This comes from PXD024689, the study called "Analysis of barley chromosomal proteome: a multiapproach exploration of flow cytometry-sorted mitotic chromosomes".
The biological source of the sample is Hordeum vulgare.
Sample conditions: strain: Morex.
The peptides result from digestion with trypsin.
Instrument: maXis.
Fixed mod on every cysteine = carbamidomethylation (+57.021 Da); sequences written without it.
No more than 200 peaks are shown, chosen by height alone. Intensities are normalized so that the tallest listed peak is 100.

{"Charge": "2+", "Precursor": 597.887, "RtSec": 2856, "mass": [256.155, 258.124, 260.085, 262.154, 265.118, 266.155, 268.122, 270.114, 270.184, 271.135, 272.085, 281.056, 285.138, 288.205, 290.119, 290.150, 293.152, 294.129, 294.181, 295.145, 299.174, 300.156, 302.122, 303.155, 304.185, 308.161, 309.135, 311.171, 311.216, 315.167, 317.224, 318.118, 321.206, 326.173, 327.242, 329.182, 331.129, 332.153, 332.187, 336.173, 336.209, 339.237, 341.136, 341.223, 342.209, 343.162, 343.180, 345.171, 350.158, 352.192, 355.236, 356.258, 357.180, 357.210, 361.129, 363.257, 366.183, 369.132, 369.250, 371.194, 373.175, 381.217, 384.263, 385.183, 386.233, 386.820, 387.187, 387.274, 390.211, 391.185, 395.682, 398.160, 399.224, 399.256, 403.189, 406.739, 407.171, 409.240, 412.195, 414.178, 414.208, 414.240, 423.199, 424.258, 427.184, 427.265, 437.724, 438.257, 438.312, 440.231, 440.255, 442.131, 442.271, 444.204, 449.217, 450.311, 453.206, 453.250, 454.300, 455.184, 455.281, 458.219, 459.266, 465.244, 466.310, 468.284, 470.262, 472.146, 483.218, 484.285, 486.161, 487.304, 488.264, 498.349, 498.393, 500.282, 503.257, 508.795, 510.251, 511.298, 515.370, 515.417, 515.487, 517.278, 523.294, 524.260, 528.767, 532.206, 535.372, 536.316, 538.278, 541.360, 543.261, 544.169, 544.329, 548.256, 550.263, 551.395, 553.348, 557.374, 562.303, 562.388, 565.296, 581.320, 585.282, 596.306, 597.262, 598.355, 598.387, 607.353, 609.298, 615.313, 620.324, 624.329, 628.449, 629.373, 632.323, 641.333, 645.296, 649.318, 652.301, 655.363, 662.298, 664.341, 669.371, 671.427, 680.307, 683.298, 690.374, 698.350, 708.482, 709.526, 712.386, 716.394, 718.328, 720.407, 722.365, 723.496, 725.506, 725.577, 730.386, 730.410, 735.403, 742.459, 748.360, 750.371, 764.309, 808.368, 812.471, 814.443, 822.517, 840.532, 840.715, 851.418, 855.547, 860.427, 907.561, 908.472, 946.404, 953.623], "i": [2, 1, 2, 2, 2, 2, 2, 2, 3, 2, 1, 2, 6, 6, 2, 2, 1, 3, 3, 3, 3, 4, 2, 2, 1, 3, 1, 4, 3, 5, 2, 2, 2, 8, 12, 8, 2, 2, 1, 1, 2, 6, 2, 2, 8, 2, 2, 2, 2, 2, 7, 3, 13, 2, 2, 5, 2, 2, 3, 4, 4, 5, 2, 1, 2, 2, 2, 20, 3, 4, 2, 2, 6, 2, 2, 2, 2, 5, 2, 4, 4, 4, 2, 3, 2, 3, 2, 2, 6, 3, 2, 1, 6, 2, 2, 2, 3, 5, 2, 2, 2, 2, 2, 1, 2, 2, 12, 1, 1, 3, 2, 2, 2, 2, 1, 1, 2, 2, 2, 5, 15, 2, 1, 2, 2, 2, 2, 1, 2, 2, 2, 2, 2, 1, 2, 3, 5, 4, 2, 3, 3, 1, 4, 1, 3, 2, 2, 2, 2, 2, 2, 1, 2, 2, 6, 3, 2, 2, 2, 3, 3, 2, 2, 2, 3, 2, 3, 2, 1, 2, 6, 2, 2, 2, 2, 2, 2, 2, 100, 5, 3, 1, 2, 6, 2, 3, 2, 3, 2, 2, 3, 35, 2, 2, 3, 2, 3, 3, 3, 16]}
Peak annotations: y2 at 288.205, internal IDP at 326.173, a4 at 327.242, b4 at 355.236, y6++ at 363.257, y3 at 387.274, internal GIID at 399.224, internal PLKV at 438.312, a5 at 442.271, b5 at 470.262, y4 at 515.370, internal PLKVI at 551.395, y5 at 628.449, y6-NH3 at 708.482, y6 at 725.506, y7-H2O at 822.517, y7 at 840.532, b9 at 907.561, y8 at 953.623
First choice: AGIIDPLKVIR
Estimated confidence: very strong
PTMs: none
Elemental formula: C55H99N15O14
Matched intensity: 38%
Backbone bonds with an ion: 7 of 10
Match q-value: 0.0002
Protein: Chaperonin CPN60-2, mitochondrial (LOC123449681, A0A8I6X546)
Position in protein: 523-533
Species: Hordeum vulgare
Stretches of unproven order: A1-I3, I10-R11